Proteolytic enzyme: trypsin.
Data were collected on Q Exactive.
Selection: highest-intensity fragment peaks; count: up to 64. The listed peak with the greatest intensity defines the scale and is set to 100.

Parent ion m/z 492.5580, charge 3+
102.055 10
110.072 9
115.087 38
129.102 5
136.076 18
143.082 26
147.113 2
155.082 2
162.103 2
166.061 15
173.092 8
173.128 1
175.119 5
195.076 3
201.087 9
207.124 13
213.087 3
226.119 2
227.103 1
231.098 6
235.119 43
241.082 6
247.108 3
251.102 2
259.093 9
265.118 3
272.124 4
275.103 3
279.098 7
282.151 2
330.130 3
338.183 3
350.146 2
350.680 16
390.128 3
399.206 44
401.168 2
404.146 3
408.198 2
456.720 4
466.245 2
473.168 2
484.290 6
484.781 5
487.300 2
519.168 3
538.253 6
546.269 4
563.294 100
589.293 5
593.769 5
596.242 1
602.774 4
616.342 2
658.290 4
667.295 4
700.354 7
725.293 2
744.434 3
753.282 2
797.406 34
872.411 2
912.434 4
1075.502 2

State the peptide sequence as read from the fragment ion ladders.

Precursor: m/z 492.5580; charge: 3+; neutral mass: 1474.652 Da.

y-ion series, C-terminus onward, starting at 19.018 (water plus a proton):
y1 175.119: +156.101 = R
y2 338.183: +163.064 = Y
y3 466.245: +128.062 = Q
y4 563.294: +97.049 = P
y5 700.354: +137.060 = H
y6 797.406: +97.052 = P
y7 912.434: +115.028 = D
y8 1075.502: +163.068 = Y
From the last y ion to the whole peptide (MH+): 400.16 = residues not identified by this step

From the N-terminus, the b series, with one proton (1.007) as its origin:
b2 143.082: +142.075 = possibly A + A
b3 272.124: +129.042 = E
b4 401.168: +129.044 = E

Putting the steps together: {142.075}EEYDPHPQYR. This is not a full sequence.

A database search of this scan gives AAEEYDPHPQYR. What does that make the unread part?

Gap 142.075 -> AA (142.074)
The whole peptide comes to 1474.648 Da, against 1474.652 measured.

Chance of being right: 0.99
Marked peaks: 102.055 (imm. E), 110.072 (imm. H), 115.087 (a2), 136.076 (imm. Y), 143.082 (b2), 173.092 (int AE-CO), 175.119 (y1), 201.087 (int AE), 207.124 (int PH-CO), 213.087 (int DP), 226.119 (int PQ), 231.098 (int EE-CO), 235.119 (int PH), 241.082 (int EE-H2O), 251.102 (int YD-CO), 259.093 (int EE), 272.124 (b3), 279.098 (int YD), 282.151 (y4^2+), 330.130 (int AEE), 338.183 (y2), 350.146 (int DPH), 350.680 (y5^2+), 399.206 (y6^2+), 401.168 (b4), 456.720 (y7^2+), 466.245 (y3), 538.253 (y8^2+), 546.269 (y4-NH3), 563.294 (y4), 593.769 (y9-H2O^2+), 602.774 (y9^2+), 658.290 (y10-H2O^2+), 667.295 (y10^2+), 700.354 (y5), 797.406 (y6), 912.434 (y7), 1075.502 (y8)